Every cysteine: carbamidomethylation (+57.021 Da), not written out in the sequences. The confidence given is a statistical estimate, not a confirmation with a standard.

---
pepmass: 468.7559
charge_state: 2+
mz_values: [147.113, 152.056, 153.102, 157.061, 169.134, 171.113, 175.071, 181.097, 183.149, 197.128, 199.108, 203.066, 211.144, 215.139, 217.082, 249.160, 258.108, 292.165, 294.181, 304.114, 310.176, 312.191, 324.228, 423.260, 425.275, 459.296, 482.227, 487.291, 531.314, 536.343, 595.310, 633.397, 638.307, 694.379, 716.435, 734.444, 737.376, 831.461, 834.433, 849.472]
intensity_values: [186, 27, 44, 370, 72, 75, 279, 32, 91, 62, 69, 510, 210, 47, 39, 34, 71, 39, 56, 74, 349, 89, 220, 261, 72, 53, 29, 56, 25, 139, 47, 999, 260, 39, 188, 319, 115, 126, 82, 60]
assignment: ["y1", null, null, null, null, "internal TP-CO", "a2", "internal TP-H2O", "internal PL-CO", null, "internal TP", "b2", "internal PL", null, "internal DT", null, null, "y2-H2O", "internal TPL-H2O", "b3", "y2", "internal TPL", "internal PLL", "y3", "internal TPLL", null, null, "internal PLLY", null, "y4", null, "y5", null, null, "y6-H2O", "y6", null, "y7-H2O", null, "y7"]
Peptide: SDTPLLYK, very strong, 99%
Formula: C43H69N9O14; Theoretical neutral mass: 935.4964 Da; Error: +0.9 ppm; Intensity explained: 77%; Cleavages seen: 7 of 7; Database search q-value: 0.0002; Protein: Isoleucine--tRNA ligase, cytoplasmic (iars-1, Q21926); Taxon: Caenorhabditis elegans

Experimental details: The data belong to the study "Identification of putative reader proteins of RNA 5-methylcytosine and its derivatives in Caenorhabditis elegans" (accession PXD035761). The sample analysed here came from Caenorhabditis elegans. The sample: material: whole worm lysate, RNA bait pulldown; time: gravid adult; medium: NGM plates with E. coli HB101. The digestion used trypsin. Tandem mass spectra were obtained on Q Exactive. The peak lists were processed by MaxQuant, which moves fragments of known charge to their 1+ m/z.